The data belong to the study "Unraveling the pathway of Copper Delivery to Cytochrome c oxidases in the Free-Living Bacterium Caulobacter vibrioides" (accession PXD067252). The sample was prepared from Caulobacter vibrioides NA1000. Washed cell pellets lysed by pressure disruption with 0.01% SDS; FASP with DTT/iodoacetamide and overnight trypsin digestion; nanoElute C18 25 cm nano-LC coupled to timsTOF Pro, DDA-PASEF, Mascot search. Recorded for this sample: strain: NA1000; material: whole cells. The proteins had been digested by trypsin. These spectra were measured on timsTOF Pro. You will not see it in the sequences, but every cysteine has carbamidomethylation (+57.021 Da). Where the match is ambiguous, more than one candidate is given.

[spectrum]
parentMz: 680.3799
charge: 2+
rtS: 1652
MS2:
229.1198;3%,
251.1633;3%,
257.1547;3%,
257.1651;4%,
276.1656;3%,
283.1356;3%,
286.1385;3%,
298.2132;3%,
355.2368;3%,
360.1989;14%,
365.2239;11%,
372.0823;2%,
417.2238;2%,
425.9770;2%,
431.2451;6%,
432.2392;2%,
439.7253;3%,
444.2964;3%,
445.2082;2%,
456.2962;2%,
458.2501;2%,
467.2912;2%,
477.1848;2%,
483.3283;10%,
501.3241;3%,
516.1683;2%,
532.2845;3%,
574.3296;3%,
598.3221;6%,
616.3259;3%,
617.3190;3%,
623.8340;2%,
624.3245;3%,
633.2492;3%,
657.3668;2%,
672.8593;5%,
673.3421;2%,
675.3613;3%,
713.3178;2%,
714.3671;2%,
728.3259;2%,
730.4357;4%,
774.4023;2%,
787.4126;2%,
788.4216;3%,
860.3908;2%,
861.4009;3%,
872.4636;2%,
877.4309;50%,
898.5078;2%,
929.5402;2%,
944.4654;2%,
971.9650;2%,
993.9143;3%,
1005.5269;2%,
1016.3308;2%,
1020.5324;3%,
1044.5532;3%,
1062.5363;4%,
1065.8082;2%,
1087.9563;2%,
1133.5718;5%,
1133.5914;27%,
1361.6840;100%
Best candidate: LIAGKPYWAANR
Assignment confidence: confident
Runners-up: n/a
Calculated monoisotopic mass: 1358.7459 Da
Error: -0.5 ppm
Bonds covered: 8 of 11
Protein: Pyocin large subunit family protein (CCNA_03826, A0A0H3CE66)
Species: Caulobacter vibrioides
Neutral mass: 1358.745 Da
Stretches of unproven order: P6-Y7, A10-R12
Fragment matches: b3 (298.2132) | b4 (355.2368) | y3 (360.1989) | b5 (483.3283) | y5 (617.3190) | y11++ (623.8340) | y7-NH3 (860.3908) | y7 (877.4309) | b8 (929.5402) | y8 (1005.5269) | y9 (1062.5363) | y10 (1133.5914)